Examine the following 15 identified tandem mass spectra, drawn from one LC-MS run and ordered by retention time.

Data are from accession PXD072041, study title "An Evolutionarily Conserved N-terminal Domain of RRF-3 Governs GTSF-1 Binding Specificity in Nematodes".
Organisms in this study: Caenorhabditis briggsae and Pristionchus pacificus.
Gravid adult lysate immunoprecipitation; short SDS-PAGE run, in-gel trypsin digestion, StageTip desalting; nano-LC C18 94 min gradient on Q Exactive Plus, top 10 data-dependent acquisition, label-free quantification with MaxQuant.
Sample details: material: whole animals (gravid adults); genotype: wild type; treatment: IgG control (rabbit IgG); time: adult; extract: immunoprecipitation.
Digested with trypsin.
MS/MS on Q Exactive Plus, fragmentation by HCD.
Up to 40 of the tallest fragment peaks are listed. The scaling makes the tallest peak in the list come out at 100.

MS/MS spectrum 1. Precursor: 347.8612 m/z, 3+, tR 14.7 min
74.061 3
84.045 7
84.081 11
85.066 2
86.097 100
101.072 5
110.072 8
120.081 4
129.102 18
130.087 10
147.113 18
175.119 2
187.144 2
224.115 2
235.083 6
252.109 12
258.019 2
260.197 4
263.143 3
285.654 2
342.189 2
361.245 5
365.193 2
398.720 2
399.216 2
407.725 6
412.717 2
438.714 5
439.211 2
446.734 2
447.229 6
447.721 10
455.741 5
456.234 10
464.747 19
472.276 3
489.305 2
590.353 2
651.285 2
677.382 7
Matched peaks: 147.11 = y1 +K; 74.06 = y1 2+; 260.20 = y2 +L; 361.25 = y3 +T; 489.31 = y4 +Q; 590.35 = y5 +T; 677.38 = y6 +S; 407.73 = y7 2+ +H; 464.75 = y8 2+ +N; 365.19 = b3 +INH; 129.10 = y1-H2O; 130.09 = y1-NH3; 472.28 = y4-NH3; 398.72 = y7-H2O 2+; 399.22 = y7-NH3 2+; 455.74 = y8-H2O 2+; 456.23 = y8-NH3 2+; 342.19 = precursor-NH3 3+; 224.12 = int NH-CO; 252.11 = int NH; 84.05 = imm(Q-NH3); 84.08 = imm(K-NH3); 86.10 = imm(L/I); 101.07 = imm(Q); 110.07 = imm(H)
Proposed peptide: INHSTQTLK - high
Theoretical neutral mass: 1040.5615 Da
Error: +0.3 ppm
Share of listed intensity explained: 84%
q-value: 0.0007

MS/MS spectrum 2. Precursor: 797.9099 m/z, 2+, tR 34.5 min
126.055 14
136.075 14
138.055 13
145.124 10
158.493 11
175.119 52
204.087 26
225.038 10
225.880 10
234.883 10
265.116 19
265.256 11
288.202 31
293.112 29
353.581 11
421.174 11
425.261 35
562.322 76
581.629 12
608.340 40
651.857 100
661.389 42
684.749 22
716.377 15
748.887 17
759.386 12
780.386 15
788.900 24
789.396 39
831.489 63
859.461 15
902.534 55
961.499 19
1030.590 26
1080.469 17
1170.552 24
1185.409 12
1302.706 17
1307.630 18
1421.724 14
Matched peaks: 175.12 = y1 +R; 288.20 = y2 +I; 425.26 = y3 +H; 562.32 = y4 +H; 661.39 = y5 +V; 831.49 = y7 +GL; 902.53 = y8 +A; 1030.59 = y9 +Q; 608.34 = y11 2+ +GQ; 1302.71 = y12 +S; 651.86 = y12 2+; 716.38 = y13 2+ +E; 293.11 = b2 +YE; 1170.55 = b11; 1307.63 = b12 +H; 265.12 = a2; 788.90 = precursor-H2O 2+; 789.40 = precursor-NH3 2+; 136.08 = imm(Y)
Proposed peptide: YESGQQAGLVHHIR - high
Theoretical neutral mass: 1593.8012 Da
Error: +2.5 ppm
Share of listed intensity explained: 71%
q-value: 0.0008

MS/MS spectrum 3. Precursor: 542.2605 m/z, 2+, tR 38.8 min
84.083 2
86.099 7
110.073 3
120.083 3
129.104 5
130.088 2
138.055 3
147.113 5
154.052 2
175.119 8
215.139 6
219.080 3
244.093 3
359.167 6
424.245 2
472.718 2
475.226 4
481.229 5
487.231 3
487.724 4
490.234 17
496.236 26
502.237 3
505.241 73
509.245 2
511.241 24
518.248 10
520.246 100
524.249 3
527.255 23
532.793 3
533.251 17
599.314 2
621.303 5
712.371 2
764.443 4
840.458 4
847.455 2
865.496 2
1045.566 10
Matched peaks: 147.11 = y1 +K; 712.37 = y6; 244.09 = b3 +AGD; 130.09 = y1-NH3; 533.25 = precursor-H2O 2+; 120.08 = imm(F)
Proposed peptide: AGDQVM[Oxidation]FTAK - fairly high
Theoretical neutral mass: 1082.5066 Da
Error: -0.2 ppm
Share of listed intensity explained: 8%
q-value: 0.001

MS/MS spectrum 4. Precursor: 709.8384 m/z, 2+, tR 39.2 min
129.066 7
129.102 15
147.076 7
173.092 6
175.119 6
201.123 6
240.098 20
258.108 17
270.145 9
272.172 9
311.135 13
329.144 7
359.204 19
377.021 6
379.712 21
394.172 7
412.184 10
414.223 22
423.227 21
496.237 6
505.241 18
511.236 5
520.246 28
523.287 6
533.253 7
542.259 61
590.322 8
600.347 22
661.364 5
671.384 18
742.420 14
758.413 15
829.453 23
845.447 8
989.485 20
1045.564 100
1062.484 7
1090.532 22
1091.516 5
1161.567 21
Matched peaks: 175.12 = y1 +R; 272.17 = y2 +P; 359.20 = y3 +S; 600.35 = y6 +GAI; 671.38 = y7 +A; 742.42 = y8 +A; 829.45 = y9 +S; 989.49 = y10 +C[Carbamidomethyl]; 1090.53 = y11 +T; 1161.57 = y12 +A; 258.11 = b2 +EQ; 329.14 = b3 +A; 240.10 = b2-H2O; 311.14 = b3-H2O; 412.18 = b4-H2O
Proposed peptide: EQATC[Carbamidomethyl]SAAGAISPR - high
Theoretical neutral mass: 1417.6620 Da
Error: +0.2 ppm
Share of listed intensity explained: 37%
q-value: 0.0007

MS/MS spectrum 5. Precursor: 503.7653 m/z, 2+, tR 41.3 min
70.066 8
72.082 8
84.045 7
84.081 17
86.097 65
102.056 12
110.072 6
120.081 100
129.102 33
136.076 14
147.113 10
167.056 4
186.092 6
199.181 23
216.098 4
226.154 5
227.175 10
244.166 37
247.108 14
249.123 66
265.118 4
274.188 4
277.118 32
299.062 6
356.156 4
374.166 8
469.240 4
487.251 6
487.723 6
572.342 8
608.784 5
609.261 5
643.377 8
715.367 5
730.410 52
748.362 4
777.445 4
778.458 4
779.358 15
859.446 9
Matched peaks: 147.11 = y1 +K; 244.17 = y2 +P; 572.34 = y5 +SQI; 643.38 = y6 +A; 730.41 = y7 +S; 859.45 = y8 +E; 277.12 = b2 +FE; 129.10 = y1-H2O; 226.15 = y2-H2O; 249.12 = a2; 216.10 = int SQ; 374.17 = int SASQ; 70.07 = imm(P); 84.05 = imm(E-H2O); 84.08 = imm(K-NH3); 86.10 = imm(L/I); 102.06 = imm(E); 120.08 = imm(F)
Proposed peptide: FESASQIPK - high
Theoretical neutral mass: 1005.5131 Da
Error: +2.9 ppm
Share of listed intensity explained: 75%
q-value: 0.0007

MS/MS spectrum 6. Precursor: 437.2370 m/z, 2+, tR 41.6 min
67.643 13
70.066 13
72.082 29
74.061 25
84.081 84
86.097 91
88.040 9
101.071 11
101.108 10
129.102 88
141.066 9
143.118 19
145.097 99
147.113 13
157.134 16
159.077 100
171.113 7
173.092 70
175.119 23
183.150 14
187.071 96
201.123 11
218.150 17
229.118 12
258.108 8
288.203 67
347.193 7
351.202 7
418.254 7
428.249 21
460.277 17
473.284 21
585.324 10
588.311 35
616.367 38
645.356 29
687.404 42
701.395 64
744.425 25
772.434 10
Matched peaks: 147.11 = y1 +K; 218.15 = y2 +A; 347.19 = y3 +E; 460.28 = y4 +L; 616.37 = y6 +GV; 687.40 = y7 +A; 187.07 = b2 +DA; 258.11 = b3 +A; 129.10 = y1-H2O; 201.12 = y2-NH3; 88.04 = a1; 159.08 = a2; 72.08 = imm(V); 84.08 = imm(K-NH3); 86.10 = imm(L/I); 101.11 = imm(K)
Proposed peptide: DAAGVLEAK - high
Theoretical neutral mass: 872.4603 Da
Error: -1.0 ppm
Share of listed intensity explained: 51%
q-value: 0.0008

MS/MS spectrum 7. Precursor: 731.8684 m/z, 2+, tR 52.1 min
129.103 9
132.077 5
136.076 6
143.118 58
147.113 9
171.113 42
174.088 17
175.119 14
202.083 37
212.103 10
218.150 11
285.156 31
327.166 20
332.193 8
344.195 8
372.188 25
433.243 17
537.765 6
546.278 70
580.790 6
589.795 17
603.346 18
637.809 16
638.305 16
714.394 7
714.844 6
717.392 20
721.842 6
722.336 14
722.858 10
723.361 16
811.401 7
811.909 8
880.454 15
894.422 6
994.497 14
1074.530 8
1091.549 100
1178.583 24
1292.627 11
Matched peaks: 147.11 = y1 +K; 218.15 = y2 +A; 332.19 = y3 +N; 433.24 = y4 +T; 603.35 = y6 +GL; 717.39 = y7 +N; 880.45 = y8 +Y; 994.50 = y9 +N; 1091.55 = y10 +P; 546.28 = y10 2+; 1178.58 = y11 +S; 589.80 = y11 2+; 1292.63 = y12 +N; 171.11 = b2 +GI; 285.16 = b3 +N; 372.19 = b4 +S; 129.10 = y1-H2O; 1074.53 = y10-NH3; 537.77 = y10-NH3 2+; 580.79 = y11-H2O 2+; 637.81 = y12-H2O 2+; 638.31 = y12-NH3 2+; 143.12 = a2; 344.20 = a4; 722.86 = precursor-H2O 2+; 723.36 = precursor-NH3 2+; 174.09 = int NS-CO; 202.08 = int NS; 212.10 = int PN; 136.08 = imm(Y)
Proposed peptide: GINSPNYNGLTNAK - high
Theoretical neutral mass: 1461.7212 Da
Error: +0.7 ppm
Share of listed intensity explained: 87%
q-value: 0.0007

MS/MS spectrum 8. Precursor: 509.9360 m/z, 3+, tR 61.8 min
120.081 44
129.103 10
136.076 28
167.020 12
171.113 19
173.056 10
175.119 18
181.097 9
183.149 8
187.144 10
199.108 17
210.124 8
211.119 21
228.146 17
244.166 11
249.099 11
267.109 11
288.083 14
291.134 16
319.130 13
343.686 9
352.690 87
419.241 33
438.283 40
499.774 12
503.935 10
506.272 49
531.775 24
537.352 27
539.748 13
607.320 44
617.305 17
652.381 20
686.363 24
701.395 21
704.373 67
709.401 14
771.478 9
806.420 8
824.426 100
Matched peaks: 175.12 = y1 +R; 419.24 = y3 +PF; 210.12 = y3 2+; 506.27 = y4 +S; 607.32 = y5 +T; 704.37 = y6 +P; 352.69 = y6 2+; 228.15 = b2 +AR; 438.28 = b4 +PI; 537.35 = b5 +V; 652.38 = b6 +D; 709.40 = b7 +G; 824.43 = b8 +D; 686.36 = y6-H2O; 343.69 = y6-H2O 2+; 211.12 = b2-NH3; 806.42 = b8-H2O; 503.94 = precursor-H2O 3+; 171.11 = int PT-CO; 173.06 = int DG; 181.10 = int PT-H2O; 199.11 = int PT; 288.08 = int DGD; 120.08 = imm(F)
Proposed peptide: ARPIVDGDPTSPFR - high
Theoretical neutral mass: 1526.7841 Da
Error: +1.3 ppm
Share of listed intensity explained: 76%
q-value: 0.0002

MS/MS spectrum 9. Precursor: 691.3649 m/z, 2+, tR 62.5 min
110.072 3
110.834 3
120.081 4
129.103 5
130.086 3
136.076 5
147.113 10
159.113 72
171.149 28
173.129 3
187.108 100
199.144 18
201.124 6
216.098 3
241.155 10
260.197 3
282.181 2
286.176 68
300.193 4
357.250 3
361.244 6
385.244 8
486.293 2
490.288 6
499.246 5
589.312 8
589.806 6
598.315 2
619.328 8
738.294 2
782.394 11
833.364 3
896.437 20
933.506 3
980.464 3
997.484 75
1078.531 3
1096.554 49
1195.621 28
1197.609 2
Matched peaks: 147.11 = y1 +K; 260.20 = y2 +I; 361.24 = y3 +T; 490.29 = y4 +E; 619.33 = y5 +E; 782.39 = y6 +Y; 896.44 = y7 +N; 997.48 = y8 +T; 499.25 = y8 2+; 1096.55 = y9 +V; 1195.62 = y10 +V; 598.32 = y10 2+; 187.11 = b2 +SV; 286.18 = b3 +V; 385.24 = b4 +V; 486.29 = b5 +T; 129.10 = y1-H2O; 130.09 = y1-NH3; 980.46 = y8-NH3; 589.31 = y10-H2O 2+; 589.81 = y10-NH3 2+; 159.11 = a2; 357.25 = a4; 171.15 = int VV-CO; 173.13 = int VT-CO; 199.14 = int VV; 201.12 = int VT; 216.10 = int TN; 282.18 = int VVT-H2O; 300.19 = int VVT; 136.08 = imm(Y)
Proposed peptide: SVVVTNYEETIK - high
Theoretical neutral mass: 1380.7137 Da
Error: +1.1 ppm
Share of listed intensity explained: 95%
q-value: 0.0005

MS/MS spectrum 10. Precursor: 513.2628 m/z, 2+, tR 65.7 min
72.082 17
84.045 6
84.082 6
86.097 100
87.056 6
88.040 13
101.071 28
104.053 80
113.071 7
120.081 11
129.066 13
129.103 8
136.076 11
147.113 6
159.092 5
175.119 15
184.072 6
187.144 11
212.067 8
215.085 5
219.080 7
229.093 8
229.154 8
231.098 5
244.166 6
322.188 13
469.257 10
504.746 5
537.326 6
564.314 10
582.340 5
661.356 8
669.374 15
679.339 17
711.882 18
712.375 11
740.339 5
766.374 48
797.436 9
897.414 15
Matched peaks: 175.12 = y1 +R; 322.19 = y2 +F; 469.26 = y3 +F; 582.34 = y4 +L; 669.37 = y5 +S; 797.44 = y6 +Q; 229.09 = b2 +NN; 212.07 = b2-NH3; 87.06 = a1; 504.75 = precursor-NH3 2+; 84.05 = imm(Q-NH3); 86.10 = imm(L/I); 101.07 = imm(Q); 120.08 = imm(F)
Proposed peptide: NNQSLFFR - high
Theoretical neutral mass: 1024.5090 Da
Error: +2.0 ppm
Share of listed intensity explained: 40%
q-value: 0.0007

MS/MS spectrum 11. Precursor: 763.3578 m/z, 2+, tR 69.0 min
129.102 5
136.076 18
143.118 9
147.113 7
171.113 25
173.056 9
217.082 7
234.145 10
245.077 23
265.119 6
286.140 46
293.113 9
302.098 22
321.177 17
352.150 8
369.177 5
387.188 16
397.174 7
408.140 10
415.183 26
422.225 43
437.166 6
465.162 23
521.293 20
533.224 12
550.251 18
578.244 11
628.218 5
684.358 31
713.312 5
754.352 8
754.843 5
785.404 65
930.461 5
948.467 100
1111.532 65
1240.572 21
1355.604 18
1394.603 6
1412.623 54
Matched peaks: 147.11 = y1 +K; 234.15 = y2 +S; 321.18 = y3 +S; 422.23 = y4 +T; 521.29 = y5 +V; 684.36 = y6 +Y; 785.40 = y7 +T; 948.47 = y8 +Y; 1111.53 = y9 +Y; 1240.57 = y10 +E; 1355.60 = y11 +D; 1412.62 = y12 +G; 171.11 = b2 +IG; 286.14 = b3 +D; 415.18 = b4 +E; 578.24 = b5 +Y; 129.10 = y1-H2O; 930.46 = y8-H2O; 1394.60 = y12-H2O; 397.17 = b4-H2O; 143.12 = a2; 387.19 = a4; 550.25 = a5; 754.35 = precursor-H2O 2+; 754.84 = precursor-NH3 2+; 173.06 = int GD; 217.08 = int DE-CO; 245.08 = int DE; 265.12 = int YT; 293.11 = int EY; 302.10 = int GDE; 408.14 = int DEY; 465.16 = int GDEY; 136.08 = imm(Y)
Proposed peptide: IGDEYYTYVTSSK - high
Theoretical neutral mass: 1524.6984 Da
Error: +1.7 ppm
Share of listed intensity explained: 95%
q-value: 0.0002

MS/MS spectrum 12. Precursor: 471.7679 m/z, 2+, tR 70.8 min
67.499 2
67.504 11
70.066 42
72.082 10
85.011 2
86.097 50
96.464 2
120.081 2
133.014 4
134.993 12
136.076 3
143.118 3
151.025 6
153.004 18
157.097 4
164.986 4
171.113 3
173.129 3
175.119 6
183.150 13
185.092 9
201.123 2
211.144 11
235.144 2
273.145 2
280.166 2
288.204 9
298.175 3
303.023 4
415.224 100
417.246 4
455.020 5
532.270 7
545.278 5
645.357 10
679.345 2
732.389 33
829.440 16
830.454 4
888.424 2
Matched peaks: 175.12 = y1 +R; 288.20 = y2 +I; 417.25 = y3 +E; 532.27 = y4 +D; 645.36 = y5 +L; 732.39 = y6 +S; 829.44 = y7 +P; 415.22 = y7 2+; 211.14 = b2 +LP; 298.18 = b3 +S; 280.17 = b3-H2O; 183.15 = a2; 157.10 = int PS-CO; 173.13 = int SL-CO; 185.09 = int PS; 201.12 = int SL; 70.07 = imm(P); 86.10 = imm(L/I)
Proposed peptide: LPSLDEIR - high
Theoretical neutral mass: 941.5182 Da
Error: +3.2 ppm
Share of listed intensity explained: 75%
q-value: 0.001

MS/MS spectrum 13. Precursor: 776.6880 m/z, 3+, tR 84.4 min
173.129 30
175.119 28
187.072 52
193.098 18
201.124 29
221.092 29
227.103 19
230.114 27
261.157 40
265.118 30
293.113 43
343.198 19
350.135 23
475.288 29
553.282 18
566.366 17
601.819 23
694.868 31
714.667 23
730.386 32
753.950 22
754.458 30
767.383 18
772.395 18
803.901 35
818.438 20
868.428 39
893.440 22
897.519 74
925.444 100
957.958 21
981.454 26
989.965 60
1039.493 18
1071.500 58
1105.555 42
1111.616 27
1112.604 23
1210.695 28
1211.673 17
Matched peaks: 261.16 = y2 +NK; 475.29 = y4 +TI; 818.44 = y7 +VED; 601.82 = y10 2+ +LDR; 694.87 = y11 2+ +W; 730.39 = y12 2+ +A; 803.90 = y13 2+ +M[Oxidation]; 868.43 = y14 2+ +E; 925.44 = y15 2+ +N; 989.97 = y16 2+ +E; 1071.50 = y17 2+ +Y; 714.67 = y17 3+; 187.07 = b2 +GE; 350.14 = b3 +Y; 893.44 = y15-CH4SO 2+; 981.45 = y16-NH3 2+; 1039.49 = y17-CH4SO 2+; 265.12 = int EY-CO; 293.11 = int EY
Proposed peptide: GEYENEM[Oxidation]AWLDRVEDTINK - high
Theoretical neutral mass: 2327.0376 Da
Error: +2.0 ppm
Share of listed intensity explained: 56%
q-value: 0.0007
Probable second peptide in the scan: TGAIVDVPVGEGLLGR, 2+, precursor 776.94. Ions: 175.12 = y1; 230.11 = b3; 343.20 = b4; 897.52 = y9; 1111.62 = y11

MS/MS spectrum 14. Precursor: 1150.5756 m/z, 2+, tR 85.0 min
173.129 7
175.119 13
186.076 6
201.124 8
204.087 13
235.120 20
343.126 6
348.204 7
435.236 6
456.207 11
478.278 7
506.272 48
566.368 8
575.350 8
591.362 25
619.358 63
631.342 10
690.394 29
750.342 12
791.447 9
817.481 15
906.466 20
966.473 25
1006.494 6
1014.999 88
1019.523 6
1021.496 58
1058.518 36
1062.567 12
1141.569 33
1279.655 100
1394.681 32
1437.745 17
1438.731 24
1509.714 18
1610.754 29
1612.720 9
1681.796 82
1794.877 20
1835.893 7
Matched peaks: 175.12 = y1 +R; 575.35 = y5; 817.48 = y7 +EI; 1279.66 = y11; 1394.68 = y12 +D; 1509.71 = y13 +D; 1610.75 = y14 +T; 1681.80 = y15 +A; 1794.88 = y16 +I; 966.47 = y17 2+ +H; 1015.00 = y18 2+ +P; 1058.52 = y19 2+ +S; 506.27 = b5; 619.36 = b6 +I; 690.39 = b7 +A; 791.45 = b8 +T; 906.47 = b9 +D; 1021.50 = b10 +D; 1612.72 = b15; 1006.49 = y18-NH3 2+; 478.28 = a5; 591.36 = a6; 1141.57 = precursor-H2O 2+; 173.13 = int IS-CO; 201.12 = int IS; 235.12 = int PH; 348.20 = int PHI; 435.24 = int ISPH
Proposed peptide: AISPHIATDDPYSDEISSLLR - high
Theoretical neutral mass: 2299.1332 Da
Error: +1.5 ppm
Share of listed intensity explained: 86%
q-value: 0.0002

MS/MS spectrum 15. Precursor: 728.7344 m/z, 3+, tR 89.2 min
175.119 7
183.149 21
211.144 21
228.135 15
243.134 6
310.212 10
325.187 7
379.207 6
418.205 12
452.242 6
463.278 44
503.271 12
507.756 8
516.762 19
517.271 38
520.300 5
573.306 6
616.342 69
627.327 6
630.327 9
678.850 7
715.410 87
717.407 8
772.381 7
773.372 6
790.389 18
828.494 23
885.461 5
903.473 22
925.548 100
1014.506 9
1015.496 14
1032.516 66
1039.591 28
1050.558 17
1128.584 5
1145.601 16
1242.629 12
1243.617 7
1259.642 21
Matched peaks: 175.12 = y1 +R; 418.21 = y3 +NE; 517.27 = y4 +V; 616.34 = y5 +V; 715.41 = y6 +V; 828.49 = y7 +L; 925.55 = y8 +P; 463.28 = y8 2+; 1039.59 = y9 +N; 520.30 = y9 2+; 379.21 = b3 +QLH; 627.33 = b5 +FT; 790.39 = b6 +Y; 903.47 = b7 +L; 452.24 = b7 2+; 1032.52 = b8 +E; 516.76 = b8 2+; 1145.60 = b9 +I; 573.31 = b9 2+; 1259.64 = b10 +N; 630.33 = b10 2+; 678.85 = b11 2+ +P; 772.38 = b6-H2O; 885.46 = b7-H2O; 1014.51 = b8-H2O; 1015.50 = b8-NH3; 507.76 = b8-H2O 2+; 1128.58 = b9-NH3; 183.15 = int PL-CO; 211.14 = int PL; 228.14 = int IN; 243.13 = int LE; 310.21 = int PLV; 325.19 = int INP
Proposed peptide: QLHFTYLEINPLVVVNER - high
Theoretical neutral mass: 2183.1739 Da
Error: +3.4 ppm
Share of listed intensity explained: 92%
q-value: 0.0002